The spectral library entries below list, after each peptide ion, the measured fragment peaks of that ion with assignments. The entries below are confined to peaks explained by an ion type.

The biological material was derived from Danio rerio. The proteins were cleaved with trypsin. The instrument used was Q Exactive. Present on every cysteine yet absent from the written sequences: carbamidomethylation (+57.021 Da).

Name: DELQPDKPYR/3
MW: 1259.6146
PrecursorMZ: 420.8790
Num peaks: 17
88.040 38 a1
101.071 26 imm. Q
102.055 30 imm. E
136.076 37 imm. Y
158.092 9 y1-17
175.119 44 y1
217.081 100 a2
245.076 43 b2
338.179 6 y2
388.206 39 y6^2+
418.208 11 y3-17
435.234 57 y3
443.231 24 y7-18^2+
443.728 29 y7-17^2+
563.328 68 y4
678.356 21 y5
775.407 64 y6
Est. probability: 0.99

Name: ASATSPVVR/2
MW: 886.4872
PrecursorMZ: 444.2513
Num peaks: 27
70.066 67 imm. P
72.082 92 imm. V
74.061 24 imm. T
131.082 94 a2
141.066 35 b2-18
145.097 16 internal AT-28
155.082 10 internal AT-18
159.077 99 b2
167.082 23 internal SP-18
169.134 9 internal PV-28
173.092 16 internal AT
175.119 56 y1
185.092 9 internal SP
197.129 20 internal PV
212.103 53 b3-18
235.658 37 y4^2+
257.161 11 y2-17
270.169 9 y5-18^2+
356.211 8 y7-18^2+
373.255 8 y3
399.728 11 y8-18^2+
453.284 11 y4-17
470.309 100 y4
557.341 77 y5
658.387 75 y6
711.416 8 y7-18
729.424 45 y7
Est. probability: 0.99

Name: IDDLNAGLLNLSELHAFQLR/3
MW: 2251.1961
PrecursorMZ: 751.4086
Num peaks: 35
158.092 6 y1-17
171.113 11 internal GL
175.119 18 y1
186.087 23 internal NA
199.180 14 internal LL-28
200.139 14 internal LN-28
201.123 47 a2
227.175 10 internal LL
228.134 37 internal LN
229.118 36 b2
231.061 6 internal DD
242.150 20 internal QL
243.110 20 internal NAG
284.194 9 internal GLL
288.203 5 y2
299.172 4 internal LNA
316.150 4 a3
326.135 5 b3-18
341.218 5 internal LLN
343.162 6 internal DLN
344.144 100 b3
356.193 11 internal LNAG
416.261 13 y3
554.245 5 b5-17
563.329 25 y4
634.364 44 y5
682.297 4 b7-17
771.424 54 y6
884.510 29 y7
1013.548 22 y8
1100.585 63 y9
1213.675 23 y10
1327.704 31 y11
1328.719 33 y11 13C
1440.793 14 y12
Est. probability: 0.99